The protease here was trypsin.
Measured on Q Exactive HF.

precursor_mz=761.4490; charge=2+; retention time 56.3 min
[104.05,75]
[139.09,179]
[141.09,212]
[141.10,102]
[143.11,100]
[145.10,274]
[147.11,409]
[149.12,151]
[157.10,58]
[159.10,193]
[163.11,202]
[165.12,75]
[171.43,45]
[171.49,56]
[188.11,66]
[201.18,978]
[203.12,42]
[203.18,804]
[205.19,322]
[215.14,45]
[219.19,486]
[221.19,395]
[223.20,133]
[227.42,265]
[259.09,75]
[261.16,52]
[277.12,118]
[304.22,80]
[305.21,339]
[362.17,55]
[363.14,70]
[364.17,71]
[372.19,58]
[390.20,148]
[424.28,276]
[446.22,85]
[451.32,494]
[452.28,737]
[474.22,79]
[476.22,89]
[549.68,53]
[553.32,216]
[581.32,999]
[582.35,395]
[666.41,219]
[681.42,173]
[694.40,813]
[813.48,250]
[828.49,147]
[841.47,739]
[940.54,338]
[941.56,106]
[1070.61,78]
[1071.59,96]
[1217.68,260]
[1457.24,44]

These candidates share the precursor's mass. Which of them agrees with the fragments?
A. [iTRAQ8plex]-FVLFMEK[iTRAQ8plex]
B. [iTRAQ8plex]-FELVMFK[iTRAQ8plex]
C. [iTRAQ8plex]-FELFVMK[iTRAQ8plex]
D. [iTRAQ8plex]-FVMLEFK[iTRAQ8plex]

[iTRAQ8plex]-FELFVMK[iTRAQ8plex], option C. Totals of matched b and y ions: 4 for A, 8 for B, 12 for C and 4 for D.

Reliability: 0.99
Peak assignments: 581.32 [b2]; 694.40 [b3]; 841.47 [b4]; 452.28 [b1]; 451.32 [y1]; 582.35 [y2]; 940.54 [b5]; 424.28 [a1]; 813.48 [a4]; 666.41 [a3]; 553.32 [a2]; 681.42 [y3]; 828.49 [y4]; 941.56 [y5]; 1071.59 [b6]; 1070.61 [y6]; 104.05 [immonium M]; 261.16 [int(LF)]